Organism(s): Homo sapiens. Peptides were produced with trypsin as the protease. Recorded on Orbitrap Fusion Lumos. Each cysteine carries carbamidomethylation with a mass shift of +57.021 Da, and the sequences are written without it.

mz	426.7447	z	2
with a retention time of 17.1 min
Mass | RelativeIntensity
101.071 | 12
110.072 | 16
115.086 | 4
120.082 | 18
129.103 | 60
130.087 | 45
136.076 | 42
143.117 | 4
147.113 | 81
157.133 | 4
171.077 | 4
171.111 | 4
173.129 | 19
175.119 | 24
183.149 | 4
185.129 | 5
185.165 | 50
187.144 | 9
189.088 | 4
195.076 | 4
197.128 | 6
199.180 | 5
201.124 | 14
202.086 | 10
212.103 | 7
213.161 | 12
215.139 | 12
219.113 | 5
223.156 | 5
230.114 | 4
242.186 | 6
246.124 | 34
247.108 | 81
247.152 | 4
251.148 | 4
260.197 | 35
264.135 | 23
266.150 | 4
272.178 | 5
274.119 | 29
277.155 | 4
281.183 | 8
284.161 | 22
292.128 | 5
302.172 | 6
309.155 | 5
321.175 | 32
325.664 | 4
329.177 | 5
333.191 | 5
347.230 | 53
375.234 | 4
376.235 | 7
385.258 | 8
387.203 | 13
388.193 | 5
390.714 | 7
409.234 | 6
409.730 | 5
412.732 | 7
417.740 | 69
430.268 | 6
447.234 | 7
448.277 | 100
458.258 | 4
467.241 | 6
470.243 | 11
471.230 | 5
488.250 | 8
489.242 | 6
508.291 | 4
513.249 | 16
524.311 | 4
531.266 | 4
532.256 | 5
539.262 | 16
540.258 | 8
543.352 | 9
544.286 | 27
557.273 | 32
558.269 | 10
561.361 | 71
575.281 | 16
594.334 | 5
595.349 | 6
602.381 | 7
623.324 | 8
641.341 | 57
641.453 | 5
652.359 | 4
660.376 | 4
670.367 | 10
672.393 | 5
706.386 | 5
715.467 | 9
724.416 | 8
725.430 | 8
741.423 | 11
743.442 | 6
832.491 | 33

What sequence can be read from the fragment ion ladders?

The 2+ precursor ion, m/z 426.7447, has neutral mass 851.475 Da.

y series, read from the C-terminus, beginning at water plus a proton (19.018):
y1 147.113: +128.095 = K
y2 260.197: +113.084 = L/I
y3 347.230: +87.033 = S
y4 448.277: +101.047 = T
y5 561.361: +113.084 = L/I
Subtracting the last y ion from MH+: 291.12 = possibly Q + Y

So far the sequence reads [291.12]LTSLK, with masses in place of the unread parts. Any L could be I.

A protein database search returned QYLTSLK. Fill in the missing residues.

291.12 Da is QY, whose residues add up to 291.122.
Peptide mass: 851.475 Da (calculated).

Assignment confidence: almost certain, 99%
Peak annotations:
mz,ion
448.277,y4+
147.113,y1+
561.361,y5+
417.740,precursor-H2O++
129.103,y1-H2O+
347.230,y3+
130.087,y1-NH3+
136.076,immonium Y
260.197,y2+
274.119,b2-H2O+
264.135,a2+
284.161,int LTS-H2O
173.129,int SL-CO
575.281,b5-H2O+
201.124,int SL
387.203,b3-H2O+
101.071,a1+
215.139,int LT
543.352,y5-H2O+
187.144,int LT-CO
281.183,y5++
488.250,b4-H2O+
430.268,y4-H2O+
197.128,int LT-H2O
302.172,int LTS
242.186,y2-H2O+
272.178,y5-H2O++
292.128,b2+
189.088,int TS
171.077,int TS-H2O
277.155,int YL